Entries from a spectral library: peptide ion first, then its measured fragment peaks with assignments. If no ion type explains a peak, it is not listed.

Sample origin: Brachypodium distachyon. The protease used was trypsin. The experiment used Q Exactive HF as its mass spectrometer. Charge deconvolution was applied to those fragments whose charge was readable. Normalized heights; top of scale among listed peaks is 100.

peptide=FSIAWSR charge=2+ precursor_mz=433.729
120.081 100 F immonium
157.134 3 internal-IA-CO
158.093 3 y1-NH3
159.092 9 W immonium
173.128 6 internal-SI-CO
175.119 11 y1
185.128 3 internal-IA
201.124 3 internal-SI
207.113 28 a2
217.097 5 b2-H2O
230.129 1 internal-AW-CO
235.108 15 b2
245.124 6 y2-NH3
258.124 2 internal-AW
262.151 4 y2
272.161 1 internal-SIA
274.119 1 internal-WS
330.181 8 b3-H2O
431.203 4 y3-NH3
448.231 22 y3
502.243 2 y4-NH3
519.267 58 y4
632.351 42 y5
701.370 3 y6-H2O
719.383 37 y6
Est. probability: 0.98